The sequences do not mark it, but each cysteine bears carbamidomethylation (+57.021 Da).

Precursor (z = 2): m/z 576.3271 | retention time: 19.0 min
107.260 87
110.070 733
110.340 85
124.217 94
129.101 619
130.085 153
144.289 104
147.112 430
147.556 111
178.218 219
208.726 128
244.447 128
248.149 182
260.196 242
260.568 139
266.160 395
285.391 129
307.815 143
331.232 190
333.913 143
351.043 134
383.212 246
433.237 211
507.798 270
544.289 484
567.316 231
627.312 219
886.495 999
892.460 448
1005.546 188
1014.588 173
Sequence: HKGQQEIALK (confidence 99%)
Calculated mass: 1150.6459 Da | Mass error: -5.4 ppm | Bond coverage: 5 of 9 | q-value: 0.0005 | Protein match: Histidine ammonia-lyase (Fjoh_1109, A5FKY3) | Location: 243-252 | Organism: Flavobacterium johnsoniae | Order not shown by the fragments: G3-I7
Labelled peaks:
110.070 → immonium H
129.101 → y1-H2O
130.085 → y1-NH3
147.112 → y1
248.149 → b2-H2O
260.196 → y2
266.160 → b2
331.232 → y3
507.798 → y9++
567.316 → precursor-H2O++
886.495 → y8
892.460 → b8
1005.546 → b9
1014.588 → y9

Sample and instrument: The sample comes from Flavobacterium johnsoniae UW101. Recorded for this sample: strain: UW101; material: soluble fraction; extract: SDS-PAGE gel bands, trypsin digest. Proteolysis was carried out with trypsin. Analysis was carried out on Orbitrap Fusion Lumos.